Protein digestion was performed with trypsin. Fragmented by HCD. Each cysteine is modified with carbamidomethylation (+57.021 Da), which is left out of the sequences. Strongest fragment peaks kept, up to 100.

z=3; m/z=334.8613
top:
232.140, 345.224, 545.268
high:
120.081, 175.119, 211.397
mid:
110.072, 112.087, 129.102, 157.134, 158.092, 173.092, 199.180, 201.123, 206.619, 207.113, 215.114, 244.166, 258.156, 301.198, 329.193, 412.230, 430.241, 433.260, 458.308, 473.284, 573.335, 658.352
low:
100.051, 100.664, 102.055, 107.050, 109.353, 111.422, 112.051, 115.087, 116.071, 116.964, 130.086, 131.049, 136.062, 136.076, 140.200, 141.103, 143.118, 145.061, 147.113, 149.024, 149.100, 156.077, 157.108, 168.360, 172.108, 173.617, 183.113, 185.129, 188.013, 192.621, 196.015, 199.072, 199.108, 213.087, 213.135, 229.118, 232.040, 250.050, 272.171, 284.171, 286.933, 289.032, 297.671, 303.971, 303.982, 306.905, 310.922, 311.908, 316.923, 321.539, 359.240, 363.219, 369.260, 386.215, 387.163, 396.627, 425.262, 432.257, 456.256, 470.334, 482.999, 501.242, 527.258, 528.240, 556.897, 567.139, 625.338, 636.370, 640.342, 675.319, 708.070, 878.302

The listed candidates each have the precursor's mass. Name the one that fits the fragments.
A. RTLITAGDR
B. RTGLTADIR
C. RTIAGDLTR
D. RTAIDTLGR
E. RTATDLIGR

Answer E: RTATDLIGR.

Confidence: 0.99
Marked peaks: 112.087 is imm R-NH3, 157.108 is y1-H2O, 158.092 is y1-NH3, 173.092 is int TA, 175.119 is y1, 201.123 is int DL-CO, 206.619 is b4-H2O++, 207.113 is b4-NH3++, 215.114 is y2-NH3, 229.118 is int DL, 232.140 is y2, 258.156 is b2, 301.198 is a3, 329.193 is b3, 345.224 is y3, 412.230 is b4-H2O, 430.241 is b4, 458.308 is y4, 527.258 is b5-H2O, 528.240 is b5-NH3, 545.268 is b5, 573.335 is y5, 640.342 is b6-H2O, 658.352 is b6